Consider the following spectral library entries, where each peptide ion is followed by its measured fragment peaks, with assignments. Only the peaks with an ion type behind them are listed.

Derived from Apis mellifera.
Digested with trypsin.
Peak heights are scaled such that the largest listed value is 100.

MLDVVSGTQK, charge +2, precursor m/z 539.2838
74.060 [4] immonium T
86.098 [15] immonium L/I
101.070 [7] immonium Q
104.054 [54] immonium M
129.103 [6] y1-H2O
130.086 [6] y1-NH3
147.113 [5] y1
187.107 [15] VS internal
212.105 [2] TQ-H2O internal
215.104 [8] DV internal
217.138 [100] a2
228.098 [7] SGT-H2O internal
230.114 [3] TQ internal
245.131 [14] b2
246.107 [3] SGT internal
257.162 [7] y2-H2O
275.170 [7] y2
314.172 [3] DVV internal
328.180 [5] LDV internal
360.156 [26] b3
374.166 [2] SGTQ internal
376.217 [5] y3
415.235 [4] y4-H2O
433.242 [8] y4
502.262 [4] y5-H2O
520.268 [26] y5
601.327 [2] y6-H2O
602.308 [2] y6-NH3
619.339 [24] y6
718.406 [10] y7
815.421 [2] y8-H2O
833.434 [29] y8
946.521 [5] y9
Confidence: very high

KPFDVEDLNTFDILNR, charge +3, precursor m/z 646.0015
70.064 [33] immonium P
74.062 [42] immonium T
84.081 [42] immonium K-NH3
86.096 [100] immonium L/I
175.121 [24] y1
226.152 [24] b2
272.140 [25] y2-NH3
289.165 [17] y2
342.210 [16] DIL internal
402.256 [20] y3
515.341 [51] y4
587.325 [14] b5
612.330 [18] y5-H2O
630.358 [93] y5
760.377 [11] y6-NH3
777.420 [15] y6
813.370 [13] b7-H2O
831.387 [68] b7
895.949 [11] y15-NH3++
944.477 [16] b8
974.488 [16] y8-H2O
992.507 [15] y8
1058.523 [14] b9
1088.565 [25] y9-NH3
1203.579 [16] y10-NH3
Confidence: very high

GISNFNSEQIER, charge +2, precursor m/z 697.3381
86.098 [33] immonium L/I
120.080 [28] immonium F
143.120 [100] a2
171.114 [34] b2
174.086 [5] SN-CO internal
184.072 [4] SN-H2O internal
202.081 [45] SN internal
234.123 [13] NF-CO internal
240.134 [7] b3-H2O
258.144 [12] b3
262.120 [9] NF internal
304.160 [30] y2
331.135 [8] SNF-H2O internal
349.155 [9] SNF internal
354.174 [7] b4-H2O
355.159 [6] b4-NH3
417.245 [23] y3
527.294 [9] y4-H2O
528.280 [6] y4-NH3
545.304 [25] y4
674.345 [25] y5
761.379 [54] y6
857.404 [8] y7-H2O
858.393 [12] y7-NH3
875.421 [84] y7
1005.454 [6] y8-NH3
1022.489 [45] y8
1136.524 [17] y9
1206.546 [10] y10-NH3
1207.533 [4] y10-NH3 iso1
1223.561 [29] y10
Confidence: very high

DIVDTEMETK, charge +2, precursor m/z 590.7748
72.081 [12] immonium V
88.040 [2] a1
129.101 [6] y1-H2O
130.084 [3] y1-NH3
147.114 [4] y1
201.125 [100] a2
211.105 [1] b2-H2O
229.118 [14] b2
230.148 [5] y2-H2O
248.156 [6] y2
261.092 [6] EM internal
328.109 [3] DTE-H2O internal
346.128 [4] DTE internal
359.196 [5] y3-H2O
377.203 [4] y3
427.181 [3] y7++
477.163 [2] DTEM internal
508.245 [9] y4
509.256 [2] y4 iso1
637.286 [3] y5
738.335 [8] y6
835.353 [4] y7-H2O
836.344 [2] y7-NH3
853.364 [10] y7
934.411 [2] y8-H2O
952.422 [11] y8
Confidence: very high

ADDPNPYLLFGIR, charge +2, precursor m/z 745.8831
70.067 [36] immonium P
86.096 [14] immonium L/I
87.055 [14] immonium N
136.077 [7] immonium Y
159.078 [11] a2
171.113 [4] GI internal
175.119 [16] y1
184.107 [12] PN-CO internal
185.091 [9] DP-CO internal
187.071 [14] b2
212.103 [64] PN internal
213.090 [7] DP internal
302.099 [22] b3
327.133 [7] DPN internal
328.194 [7] y3-NH3
345.234 [14] y3
374.207 [8] PYL internal
381.139 [3] b4-H2O
399.154 [5] b4
487.297 [3] PYLL internal
489.790 [19] y8++
492.293 [31] y4
496.169 [4] b5-NH3
513.193 [6] b5
595.351 [7] y10++
605.372 [29] y5
634.352 [3] PYLLF internal
652.844 [3] y11++
718.456 [20] y6
881.519 [9] y7
961.552 [3] y8-NH3
978.575 [100] y8
1092.605 [12] y9
1189.676 [14] y10
Confidence: very high